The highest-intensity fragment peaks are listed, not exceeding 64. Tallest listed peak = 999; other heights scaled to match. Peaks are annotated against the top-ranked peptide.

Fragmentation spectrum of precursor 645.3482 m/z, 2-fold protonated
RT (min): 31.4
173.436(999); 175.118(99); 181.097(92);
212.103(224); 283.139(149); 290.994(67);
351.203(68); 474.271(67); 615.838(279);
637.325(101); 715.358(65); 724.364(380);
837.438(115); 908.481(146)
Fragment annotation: y1 175.118, y4 474.271, y5 637.325, y6 724.364, y7 837.438, y8 908.481, int(PNA) 283.139
Putative IDs:
#1 GLPNALSYAIDR (confidence 99%)
PTMs: none
Calculated monoisotopic mass: 1288.6776 Da
Explained intensity: 37%
Bond coverage: 6 of 11
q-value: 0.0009
Species: Clostridioides difficile
Observed mass: 1288.682 Da
Order not fixed by the main ion series: G1-N4, A9-D11

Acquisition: The sample was obtained from Clostridioides difficile 630. Conditions of this sample: strain: 630; material: cell lysate; extract: RNA-bait pull-down eluate (streptavidin beads). Cleavage enzyme: trypsin. The peptide ions were fragmented by HCD; the mass spectrometer was Orbitrap Fusion.